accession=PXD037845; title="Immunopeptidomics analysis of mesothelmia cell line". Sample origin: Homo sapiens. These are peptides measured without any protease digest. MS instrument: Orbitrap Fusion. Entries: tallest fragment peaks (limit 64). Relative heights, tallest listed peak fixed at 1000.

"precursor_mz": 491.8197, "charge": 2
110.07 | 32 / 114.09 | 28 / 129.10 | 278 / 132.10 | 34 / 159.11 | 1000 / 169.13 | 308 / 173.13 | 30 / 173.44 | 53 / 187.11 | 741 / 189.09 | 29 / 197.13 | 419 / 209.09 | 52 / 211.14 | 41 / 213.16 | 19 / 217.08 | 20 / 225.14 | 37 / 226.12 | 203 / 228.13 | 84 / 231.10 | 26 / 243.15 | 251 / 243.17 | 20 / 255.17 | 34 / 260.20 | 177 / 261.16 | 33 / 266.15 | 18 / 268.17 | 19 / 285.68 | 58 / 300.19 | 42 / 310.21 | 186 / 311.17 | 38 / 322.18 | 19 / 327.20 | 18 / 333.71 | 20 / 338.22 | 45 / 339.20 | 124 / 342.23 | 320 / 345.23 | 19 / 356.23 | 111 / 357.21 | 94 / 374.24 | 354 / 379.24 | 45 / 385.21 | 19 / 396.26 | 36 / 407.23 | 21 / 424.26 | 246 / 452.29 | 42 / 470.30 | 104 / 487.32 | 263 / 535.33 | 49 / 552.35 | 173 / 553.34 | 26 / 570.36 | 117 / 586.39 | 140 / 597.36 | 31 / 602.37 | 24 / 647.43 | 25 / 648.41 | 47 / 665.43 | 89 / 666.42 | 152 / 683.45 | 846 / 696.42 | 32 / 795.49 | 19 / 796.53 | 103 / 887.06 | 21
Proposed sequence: SVIPVINKI
Probability: 99%
PTMs: none; Formula: C46H83N11O12; Calculated mass: 981.6223 Da; Mass error: +2.6 ppm; Intensity explained: 78%; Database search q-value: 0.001
Assignments: 114.09 = y1-H2O; 132.10 = y1; 159.11 = a2; 169.13 = PV-CO internal; 187.11 = b2; 197.13 = PV internal; 211.14 = IP internal; 213.16 = VI internal; 228.13 = IN internal; 243.15 = NK internal; 243.17 = y2-NH3; 260.20 = y2; 300.19 = b3; 310.21 = VIP internal; 327.20 = VIN internal; 333.71 = y6-NH3^2+; 342.23 = y6^2+; 356.23 = y3-H2O; 357.21 = y3-NH3; 374.24 = y3; 379.24 = b4-H2O; 424.26 = PVIN internal; 470.30 = y4-NH3; 487.32 = y4; 552.35 = PVINK internal; 586.39 = y5; 666.42 = y6-NH3; 683.45 = y6; 796.53 = y7